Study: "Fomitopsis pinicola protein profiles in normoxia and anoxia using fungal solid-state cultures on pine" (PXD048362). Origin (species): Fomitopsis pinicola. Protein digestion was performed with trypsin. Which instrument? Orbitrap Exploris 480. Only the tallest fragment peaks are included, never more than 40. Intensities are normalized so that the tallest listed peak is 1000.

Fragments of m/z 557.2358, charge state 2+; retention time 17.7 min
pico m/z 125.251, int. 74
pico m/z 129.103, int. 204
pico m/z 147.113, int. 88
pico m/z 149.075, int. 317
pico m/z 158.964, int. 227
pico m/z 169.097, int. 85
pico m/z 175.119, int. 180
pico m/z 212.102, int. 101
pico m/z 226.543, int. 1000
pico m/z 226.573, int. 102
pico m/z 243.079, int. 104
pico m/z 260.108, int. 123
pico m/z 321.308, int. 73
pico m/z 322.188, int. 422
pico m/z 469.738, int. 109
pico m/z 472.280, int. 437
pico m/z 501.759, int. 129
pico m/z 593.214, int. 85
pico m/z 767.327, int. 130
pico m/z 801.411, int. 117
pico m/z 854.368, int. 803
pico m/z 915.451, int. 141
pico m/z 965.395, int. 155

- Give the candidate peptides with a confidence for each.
  MQSSDQDFR
Posterior probability: 0.99

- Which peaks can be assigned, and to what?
  175.119 -> y_1, 243.079 -> b_2-NH3, 260.108 -> b_2, 322.188 -> y_2, 767.327 -> y_6, 854.368 -> y_7, 965.395 -> y_8-NH3

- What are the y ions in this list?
  y1, y2, y6 and y7.

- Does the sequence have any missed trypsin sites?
  The peptide contains none.

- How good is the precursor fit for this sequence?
  The expected m/z is 557.2351, making the error +1.2 ppm.